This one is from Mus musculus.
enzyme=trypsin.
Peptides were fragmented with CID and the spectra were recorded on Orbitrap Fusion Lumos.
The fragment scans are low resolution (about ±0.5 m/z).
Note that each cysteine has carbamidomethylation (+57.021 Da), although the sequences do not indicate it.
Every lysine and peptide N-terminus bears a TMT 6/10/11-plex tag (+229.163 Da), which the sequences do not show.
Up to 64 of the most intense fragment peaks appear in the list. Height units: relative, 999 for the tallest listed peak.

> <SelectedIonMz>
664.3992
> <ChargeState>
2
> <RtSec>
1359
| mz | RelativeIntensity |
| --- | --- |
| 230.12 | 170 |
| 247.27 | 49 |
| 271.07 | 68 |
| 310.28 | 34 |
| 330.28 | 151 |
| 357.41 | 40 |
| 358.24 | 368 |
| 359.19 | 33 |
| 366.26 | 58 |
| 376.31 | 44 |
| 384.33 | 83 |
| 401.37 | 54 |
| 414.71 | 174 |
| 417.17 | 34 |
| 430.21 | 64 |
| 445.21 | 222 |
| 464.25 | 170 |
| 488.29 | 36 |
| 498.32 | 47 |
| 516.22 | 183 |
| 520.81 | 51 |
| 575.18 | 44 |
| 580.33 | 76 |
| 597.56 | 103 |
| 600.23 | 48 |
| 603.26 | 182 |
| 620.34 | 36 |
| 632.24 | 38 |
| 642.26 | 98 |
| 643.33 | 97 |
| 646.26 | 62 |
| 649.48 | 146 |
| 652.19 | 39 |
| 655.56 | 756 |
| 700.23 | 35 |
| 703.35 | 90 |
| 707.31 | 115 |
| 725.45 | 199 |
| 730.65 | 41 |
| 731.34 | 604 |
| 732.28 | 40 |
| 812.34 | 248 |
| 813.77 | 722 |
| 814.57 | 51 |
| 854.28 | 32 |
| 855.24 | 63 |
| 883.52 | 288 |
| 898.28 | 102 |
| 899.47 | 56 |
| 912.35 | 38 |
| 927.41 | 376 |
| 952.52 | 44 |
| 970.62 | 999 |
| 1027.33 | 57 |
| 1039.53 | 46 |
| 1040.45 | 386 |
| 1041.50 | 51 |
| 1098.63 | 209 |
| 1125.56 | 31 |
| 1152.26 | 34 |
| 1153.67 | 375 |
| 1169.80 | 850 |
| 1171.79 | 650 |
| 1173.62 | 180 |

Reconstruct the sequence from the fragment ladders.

The precursor sits at m/z 664.3992 with charge 2+, so the neutral mass is 1326.784 Da.

With water plus a proton (19.018) as the starting point, the y ladder from the C-terminus reads:
y? 401.37: +382.35 = a gap of unknown composition
y? 597.56: +196.19 = perhaps P + V (order unknown)
y? 725.45: +127.89 = perhaps Q, or A + G (order unknown)
y? 812.34: +86.89 = S
y? 883.52: +71.18 = A
y? 970.62: +87.10 = S
From the final y ion to the full peptide (MH+): 357.17 = Q with the terminal +229.16

Reading the b ions from the N-terminus, with a proton (1.007) as the start:
b1 358.24: +357.23 = Q with the terminal +229.16
b2 445.21: +86.97 = S
b3 516.22: +71.01 = A
b4 603.26: +87.04 = S
b? 731.34: +128.08 = perhaps Q, or A + G (order unknown)
b? 927.41: +196.07 = perhaps P + V (order unknown)
b? 1040.45: +113.04 = L/I
b? 1153.67: +113.22 = L/I
Delta (MH+ - H2O - last b): 156.11 = R

The steps fix QSAS<gap 128.08><gap 196.07>LLR, where a mass stands for residues that they leave open. L is written for L/I.

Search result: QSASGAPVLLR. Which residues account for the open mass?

GA accounts for the 128.08 gap (calc. 128.059).
PV accounts for the 196.07 gap (calc. 196.121).
Its calculated mass is 1326.782 Da, and the precursor gives 1326.784.

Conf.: secure
Interpreted peaks:
- y2-NH3, 271.07
- a1, 330.28
- b1, 358.24
- b1+i, 359.19
- y3, 401.37
- a2, 417.17
- b2, 445.21
- a3, 488.29
- b3-H2O, 498.32
- b3, 516.22
- y5-NH3, 580.33
- y5, 597.56
- b4, 603.26
- b5-H2O, 642.26
- prec-H2O^2, 655.56
- a6, 703.35
- y7, 725.45
- b6, 731.34
- b6+i, 732.28
- y8, 812.34
- y9, 883.52
- b8, 927.41
- y10-H2O, 952.52
- y10, 970.62
- b9, 1040.45
- b9+i, 1041.50
- b10, 1153.67